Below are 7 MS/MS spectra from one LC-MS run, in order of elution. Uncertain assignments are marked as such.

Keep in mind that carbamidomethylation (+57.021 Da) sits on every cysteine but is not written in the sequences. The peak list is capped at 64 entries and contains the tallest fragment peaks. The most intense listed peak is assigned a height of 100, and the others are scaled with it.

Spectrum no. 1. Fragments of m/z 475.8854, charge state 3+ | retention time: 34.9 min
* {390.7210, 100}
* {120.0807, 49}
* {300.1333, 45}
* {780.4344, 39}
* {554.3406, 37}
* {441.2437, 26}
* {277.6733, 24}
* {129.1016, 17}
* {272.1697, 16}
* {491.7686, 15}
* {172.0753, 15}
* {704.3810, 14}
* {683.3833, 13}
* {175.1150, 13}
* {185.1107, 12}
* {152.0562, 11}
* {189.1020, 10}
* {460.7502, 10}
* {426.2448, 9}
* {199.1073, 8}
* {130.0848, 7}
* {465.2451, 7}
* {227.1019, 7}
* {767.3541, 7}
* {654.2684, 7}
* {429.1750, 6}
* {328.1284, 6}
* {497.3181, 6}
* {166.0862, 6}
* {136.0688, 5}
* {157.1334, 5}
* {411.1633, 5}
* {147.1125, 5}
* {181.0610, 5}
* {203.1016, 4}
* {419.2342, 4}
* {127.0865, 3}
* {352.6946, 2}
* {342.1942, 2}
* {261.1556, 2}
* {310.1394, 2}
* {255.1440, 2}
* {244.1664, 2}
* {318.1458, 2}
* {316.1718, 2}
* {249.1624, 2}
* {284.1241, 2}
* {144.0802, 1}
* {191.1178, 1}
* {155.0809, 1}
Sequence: ES[Phospho]FTTPEGPKPR, probability 0.99
Backbone bonds with an ion: 7 of 11
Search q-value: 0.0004
Taxon: Homo sapiens
Precursor neutral mass: 1424.634 Da
Termini: one end was not made by the enzyme
Order not fixed by the main ion series: E1-F3, P9-K10, P11-R12
Marked peaks: 272.1697 y2 +PR, 497.3181 y4 +PK, 249.1624 y4^2+, 554.3406 y5 +G, 277.6733 y5^2+, 683.3833 y6 +E, 342.1942 y6^2+, 780.4344 y7 +P, 390.7210 y7^2+, 441.2437 y8^2+ +T, 491.7686 y9^2+ +T, 255.1440 y2-17, 127.0865 GP-28 internal, 155.0809 GP internal, 199.1073 TP internal, 203.1016 TT internal, 227.1019 PE internal, 284.1241 PEG internal, 120.0807 imm(F)

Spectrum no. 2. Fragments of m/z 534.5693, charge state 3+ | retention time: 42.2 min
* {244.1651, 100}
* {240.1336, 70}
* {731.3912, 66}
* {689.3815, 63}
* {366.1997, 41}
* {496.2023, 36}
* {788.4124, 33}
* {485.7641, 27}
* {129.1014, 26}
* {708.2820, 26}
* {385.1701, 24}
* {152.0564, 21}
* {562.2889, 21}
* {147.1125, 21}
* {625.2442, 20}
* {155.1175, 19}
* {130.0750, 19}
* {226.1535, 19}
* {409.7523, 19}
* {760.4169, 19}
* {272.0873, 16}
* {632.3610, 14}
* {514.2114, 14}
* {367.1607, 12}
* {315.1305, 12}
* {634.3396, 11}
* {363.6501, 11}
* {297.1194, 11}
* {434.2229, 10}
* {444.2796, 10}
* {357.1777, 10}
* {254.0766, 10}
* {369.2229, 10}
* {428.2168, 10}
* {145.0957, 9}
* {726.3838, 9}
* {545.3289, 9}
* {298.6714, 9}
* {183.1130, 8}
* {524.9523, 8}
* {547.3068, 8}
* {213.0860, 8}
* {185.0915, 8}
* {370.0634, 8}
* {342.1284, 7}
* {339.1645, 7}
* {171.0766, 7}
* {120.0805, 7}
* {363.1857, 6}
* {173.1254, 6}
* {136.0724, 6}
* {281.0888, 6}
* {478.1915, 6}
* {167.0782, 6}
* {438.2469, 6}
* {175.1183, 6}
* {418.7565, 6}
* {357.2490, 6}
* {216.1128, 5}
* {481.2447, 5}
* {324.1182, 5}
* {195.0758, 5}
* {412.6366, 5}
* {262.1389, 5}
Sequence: S[Phospho]SDLEETAGSTSIPK, probability 0.55; alternatively SS[Phospho]DLEETAGSTSIPK, probability 0.40
Taxon: Homo sapiens
Precursor neutral mass: 1600.686 Da
Marked peaks for the leading candidate: 147.1125 y1 +K, 244.1651 y2 +P, 357.2490 y3 +I, 444.2796 y4 +S, 545.3289 y5 +T, 632.3610 y6 +S, 689.3815 y7 +G, 760.4169 y8 +A, 370.0634 b3 +S[Phospho]SD, 129.1014 y1-18, 226.1535 y2-18, 272.0873 b3-98, 385.1701 b4-98, 514.2114 b5-98

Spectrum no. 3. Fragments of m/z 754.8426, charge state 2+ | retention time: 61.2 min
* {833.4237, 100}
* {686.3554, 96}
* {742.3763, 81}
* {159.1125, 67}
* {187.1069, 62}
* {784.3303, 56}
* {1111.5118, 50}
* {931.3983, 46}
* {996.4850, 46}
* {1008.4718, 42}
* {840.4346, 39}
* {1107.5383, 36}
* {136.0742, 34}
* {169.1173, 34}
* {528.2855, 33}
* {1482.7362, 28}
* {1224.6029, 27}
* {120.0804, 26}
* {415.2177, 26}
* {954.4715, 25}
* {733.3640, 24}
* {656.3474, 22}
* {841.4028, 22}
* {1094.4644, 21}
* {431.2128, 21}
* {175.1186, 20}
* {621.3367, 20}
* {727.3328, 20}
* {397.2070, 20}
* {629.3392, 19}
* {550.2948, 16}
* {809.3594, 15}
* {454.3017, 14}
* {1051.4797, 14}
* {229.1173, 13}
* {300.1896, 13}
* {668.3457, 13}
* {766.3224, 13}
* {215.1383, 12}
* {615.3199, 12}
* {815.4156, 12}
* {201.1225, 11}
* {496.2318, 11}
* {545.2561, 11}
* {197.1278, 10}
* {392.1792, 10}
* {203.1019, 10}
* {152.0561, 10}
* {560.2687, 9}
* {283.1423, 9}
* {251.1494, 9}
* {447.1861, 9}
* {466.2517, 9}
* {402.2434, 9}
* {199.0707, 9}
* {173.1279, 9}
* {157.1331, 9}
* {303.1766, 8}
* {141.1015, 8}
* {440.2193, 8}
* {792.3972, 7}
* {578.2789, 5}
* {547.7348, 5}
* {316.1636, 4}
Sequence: SVLDYFGTGS[Phospho]VQR, probability 0.98
Backbone bonds with an ion: 8 of 12
Taxon: Homo sapiens
Precursor neutral mass: 1507.671 Da
Termini: one end was not made by the enzyme
Order not fixed by the main ion series: S1-V2, G7-S10
Marked peaks: 175.1186 y1 +R, 303.1766 y2 +Q, 402.2434 y3 +V, 784.3303 y7, 931.3983 y8 +F, 1094.4644 y9 +Y, 547.7348 y9^2+, 187.1069 b2 +SV, 300.1896 b3 +L, 415.2177 b4 +D, 578.2789 b5 +Y, 528.2855 y5-98, 629.3392 y6-98, 686.3554 y7-98, 766.3224 y7-18, 833.4237 y8-98, 996.4850 y9-98, 1111.5118 y10-98, 1224.6029 y11-98, 397.2070 b4-18, 560.2687 b5-18, 159.1125 a2, 201.1225 LD-28 internal, 229.1173 LD internal, 392.1792 LDY internal, 120.0804 imm(F), 136.0742 imm(Y)

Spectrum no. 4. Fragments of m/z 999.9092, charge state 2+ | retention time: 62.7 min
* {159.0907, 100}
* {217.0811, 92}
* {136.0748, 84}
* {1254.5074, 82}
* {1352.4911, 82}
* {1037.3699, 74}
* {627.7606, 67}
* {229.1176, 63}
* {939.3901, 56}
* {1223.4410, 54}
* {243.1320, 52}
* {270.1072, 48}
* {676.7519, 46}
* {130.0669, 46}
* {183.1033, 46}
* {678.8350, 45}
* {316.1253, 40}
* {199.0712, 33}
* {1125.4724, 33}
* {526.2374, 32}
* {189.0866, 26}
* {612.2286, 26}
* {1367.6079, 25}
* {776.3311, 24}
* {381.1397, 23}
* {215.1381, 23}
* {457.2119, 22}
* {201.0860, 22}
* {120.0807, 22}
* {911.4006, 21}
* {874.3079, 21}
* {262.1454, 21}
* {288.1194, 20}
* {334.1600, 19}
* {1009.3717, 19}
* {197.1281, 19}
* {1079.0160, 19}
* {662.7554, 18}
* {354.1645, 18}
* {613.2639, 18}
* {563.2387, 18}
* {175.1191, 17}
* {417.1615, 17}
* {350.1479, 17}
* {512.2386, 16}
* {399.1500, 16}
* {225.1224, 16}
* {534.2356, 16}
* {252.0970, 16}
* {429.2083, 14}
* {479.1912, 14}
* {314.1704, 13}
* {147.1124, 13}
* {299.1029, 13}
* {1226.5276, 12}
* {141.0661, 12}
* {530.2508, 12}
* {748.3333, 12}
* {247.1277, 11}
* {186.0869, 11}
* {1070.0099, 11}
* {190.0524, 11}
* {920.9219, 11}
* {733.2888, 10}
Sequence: GQRDS[Phospho]SYYWEIEASEV, probability 0.75; alternatively GQRDSS[Phospho]YYWEIEASEV, probability 0.20
Taxon: Homo sapiens
Precursor neutral mass: 1997.804 Da
Marked peaks for the leading candidate: 247.1277 y2 +EV, 334.1600 y3 +S, 534.2356 y5 +EA, 186.0869 b2 +GQ, 457.2119 b4 +RD, 874.3079 b7 +S[Phospho]SY, 1037.3699 b8 +Y, 1223.4410 b9 +W, 612.2286 b9^2+, 1352.4911 b10 +E, 676.7519 b10^2+, 733.2888 b11^2+ +I, 229.1176 y2-18, 526.2374 b5-98, 613.2639 b6-98, 776.3311 b7-98, 939.3901 b8-98, 1125.4724 b9-98, 563.2387 b9-98^2+, 1254.5074 b10-98, 627.7606 b10-98^2+, 1367.6079 b11-98, 1009.3717 a8, 189.0866 SE-28 internal, 199.0712 SE-18 internal, 201.0860 EA internal, 215.1381 EI-28 internal, 217.0811 SE internal, 225.1224 EI-18 internal, 243.1320 EI internal, 270.1072 EAS-18 internal, 288.1194 EAS internal, 314.1704 IEA internal, 350.1479 YW internal, 417.1615 EASE internal, 479.1912 YWE internal, 136.0748 imm(Y), 159.0907 imm(W)

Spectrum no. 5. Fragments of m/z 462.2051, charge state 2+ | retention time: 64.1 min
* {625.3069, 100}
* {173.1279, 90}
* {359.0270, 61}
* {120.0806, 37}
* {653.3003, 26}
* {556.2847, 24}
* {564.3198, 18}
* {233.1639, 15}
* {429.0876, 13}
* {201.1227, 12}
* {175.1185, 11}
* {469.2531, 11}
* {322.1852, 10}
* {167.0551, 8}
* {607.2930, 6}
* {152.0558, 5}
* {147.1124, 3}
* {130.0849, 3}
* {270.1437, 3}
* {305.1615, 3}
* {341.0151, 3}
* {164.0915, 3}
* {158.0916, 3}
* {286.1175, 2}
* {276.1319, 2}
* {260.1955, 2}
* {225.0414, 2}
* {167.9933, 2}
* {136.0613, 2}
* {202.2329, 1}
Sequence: SLS[Phospho]SFFR, probability 0.98
Backbone bonds with an ion: 5 of 6
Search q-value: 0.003
Taxon: Homo sapiens
Precursor neutral mass: 922.396 Da
Termini: one end was not made by the enzyme
Order not fixed by the main ion series: S1-L2
Marked peaks: 175.1185 y1 +R, 322.1852 y2 +F, 469.2531 y3 +F, 556.2847 y4 +S, 201.1227 b2 +SL, 158.0916 y1-17, 305.1615 y2-17, 625.3069 y5-98, 270.1437 b3-98, 173.1279 a2, 120.0806 imm(F)

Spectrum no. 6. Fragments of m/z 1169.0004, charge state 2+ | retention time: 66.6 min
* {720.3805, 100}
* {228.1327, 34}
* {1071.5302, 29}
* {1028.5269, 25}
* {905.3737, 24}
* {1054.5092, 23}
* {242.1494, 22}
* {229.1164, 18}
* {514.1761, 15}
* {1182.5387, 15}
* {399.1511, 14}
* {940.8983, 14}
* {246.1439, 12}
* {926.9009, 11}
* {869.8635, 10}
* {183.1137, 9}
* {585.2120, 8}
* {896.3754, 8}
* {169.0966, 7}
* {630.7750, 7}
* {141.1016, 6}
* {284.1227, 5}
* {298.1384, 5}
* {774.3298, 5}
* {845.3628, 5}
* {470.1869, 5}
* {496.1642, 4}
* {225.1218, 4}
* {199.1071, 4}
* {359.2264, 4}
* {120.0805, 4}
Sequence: APEGDDFLSLHAES[Phospho]DGEGALQV, probability 0.75; alternatively APEGDDFLS[Phospho]LHAESDGEGALQV, probability 0.15
Taxon: Homo sapiens
Precursor neutral mass: 2335.986 Da
Marked peaks for the leading candidate: 246.1439 y2 +QV, 359.2264 y3 +L, 169.0966 b2 +AP, 298.1384 b3 +E, 470.1869 b5 +GD, 585.2120 b6 +D, 845.3628 b8 +FL, 1182.5387 b11 +SLH, 228.1327 y2-18, 229.1164 y2-17, 905.3737 b18-98^2+, 940.8983 b19-98^2+, 141.1016 a2, 242.1494 GAL internal, 284.1227 PEG internal, 399.1511 PEGD internal, 514.1761 PEGDD internal, 120.0805 imm(F)

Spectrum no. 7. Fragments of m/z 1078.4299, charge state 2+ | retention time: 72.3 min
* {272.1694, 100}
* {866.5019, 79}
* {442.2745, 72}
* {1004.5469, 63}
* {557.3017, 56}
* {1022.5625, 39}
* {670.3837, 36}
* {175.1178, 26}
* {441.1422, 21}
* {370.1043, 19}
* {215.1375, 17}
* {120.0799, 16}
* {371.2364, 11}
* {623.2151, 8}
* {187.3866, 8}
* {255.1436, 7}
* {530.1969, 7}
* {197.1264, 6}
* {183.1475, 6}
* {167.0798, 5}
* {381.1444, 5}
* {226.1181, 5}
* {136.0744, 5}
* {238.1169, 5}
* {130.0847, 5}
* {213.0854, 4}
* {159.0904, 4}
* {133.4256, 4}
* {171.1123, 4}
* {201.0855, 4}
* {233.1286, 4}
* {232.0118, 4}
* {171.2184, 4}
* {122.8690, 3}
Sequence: AGMS[Phospho]SNQS[Phospho]ISS[Phospho]PVLDAVPR, probability 0.45; alternatively AGMSS[Phospho]NQS[Phospho]ISS[Phospho]PVLDAVPR, probability 0.35; alternatively AGMS[Phospho]S[Phospho]NQSISS[Phospho]PVLDAVPR, probability 0.05
Taxon: Homo sapiens
Precursor neutral mass: 2154.845 Da
Marked peaks for the leading candidate: 175.1178 y1 +R, 272.1694 y2 +P, 371.2364 y3 +V, 442.2745 y4 +A, 557.3017 y5 +D, 670.3837 y6 +L, 866.5019 y8 +PV, 255.1436 y2-17, 1022.5625 y10-98, 530.1969 b6-98, 171.1123 AV internal, 197.1264 PV internal

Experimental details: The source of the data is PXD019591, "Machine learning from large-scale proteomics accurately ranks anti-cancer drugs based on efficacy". This one is from Homo sapiens. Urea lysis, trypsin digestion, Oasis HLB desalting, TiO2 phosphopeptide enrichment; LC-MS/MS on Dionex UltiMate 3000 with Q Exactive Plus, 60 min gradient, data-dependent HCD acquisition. Recorded for this sample: material: cancer cell line. The digesting enzyme was trypsin. The instrument was Q Exactive Plus.